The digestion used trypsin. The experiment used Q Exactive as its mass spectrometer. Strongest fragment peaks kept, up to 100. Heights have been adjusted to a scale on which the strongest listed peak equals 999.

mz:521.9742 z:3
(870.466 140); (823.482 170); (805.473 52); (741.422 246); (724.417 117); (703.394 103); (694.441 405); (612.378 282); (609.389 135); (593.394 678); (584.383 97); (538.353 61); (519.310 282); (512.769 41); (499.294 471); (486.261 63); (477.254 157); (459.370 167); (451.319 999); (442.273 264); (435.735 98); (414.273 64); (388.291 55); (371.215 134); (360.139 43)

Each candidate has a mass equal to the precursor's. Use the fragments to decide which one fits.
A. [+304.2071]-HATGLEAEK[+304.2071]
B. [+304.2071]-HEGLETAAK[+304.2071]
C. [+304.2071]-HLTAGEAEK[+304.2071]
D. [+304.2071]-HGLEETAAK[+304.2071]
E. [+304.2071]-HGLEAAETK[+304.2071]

Answer D: [+304.2071]-HGLEETAAK[+304.2071]. b and y ions that find a matching peak: 2 for A, 10 for B, 2 for C, 12 for D and 7 for E.

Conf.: 90%
Marked peaks:
360.139,int. EET
371.215,b4++
435.735,b5++
442.273,b1
451.319,y1
477.254,b6-H2O++
486.261,b6++
499.294,b2
512.769,b7-H2O++
584.383,a3
593.394,y3
612.378,b3
694.441,y4
741.422,b4
805.473,y5-H2O
823.482,y5
870.466,b5